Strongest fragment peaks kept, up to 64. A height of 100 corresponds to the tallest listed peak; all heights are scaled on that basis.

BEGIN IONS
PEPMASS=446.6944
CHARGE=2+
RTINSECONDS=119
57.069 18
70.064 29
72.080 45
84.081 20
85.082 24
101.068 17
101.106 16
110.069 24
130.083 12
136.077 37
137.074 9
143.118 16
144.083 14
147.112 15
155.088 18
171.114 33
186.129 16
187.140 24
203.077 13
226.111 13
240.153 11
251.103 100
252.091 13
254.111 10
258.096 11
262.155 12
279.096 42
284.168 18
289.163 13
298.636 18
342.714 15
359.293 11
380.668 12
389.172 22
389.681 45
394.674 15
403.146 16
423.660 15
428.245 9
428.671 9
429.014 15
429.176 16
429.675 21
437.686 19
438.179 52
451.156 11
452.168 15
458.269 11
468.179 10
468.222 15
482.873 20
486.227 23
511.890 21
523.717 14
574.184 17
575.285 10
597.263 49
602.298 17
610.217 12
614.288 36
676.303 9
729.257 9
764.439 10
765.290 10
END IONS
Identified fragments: 84.081 imm. K-NH3; 101.106 imm. K; 110.069 imm. H; 130.083 y_1-NH3; 136.077 imm. Y; 147.112 y_1; 251.103 a_2; 279.096 b_2; 284.168 y_2; 298.636 y_5-H2O²⁺; 380.668 y_6-NH3²⁺; 389.172 y_6²⁺; 437.686 p-H2O²⁺; 438.179 p-NH3²⁺; 468.179 int. QSDH; 468.222 y_4-H2O; 486.227 y_4; 597.263 y_5-NH3; 614.288 y_5
Proposed peptides:
* DYQSDHK	high, 95%
Elemental formula: C37H53N11O15; Theoretical neutral mass: 891.3723 Da; Matched intensity: 43%; Backbone bonds with an ion: 5 of 6

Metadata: Taxon: Morus alba. Sample conditions: material: suspension culture cells; extract: total protein, phenol extraction, tryptic digest. Peptides were generated by digestion with trypsin. Acquisition: CID on 6550 iFunnel Q-TOF LC/MS.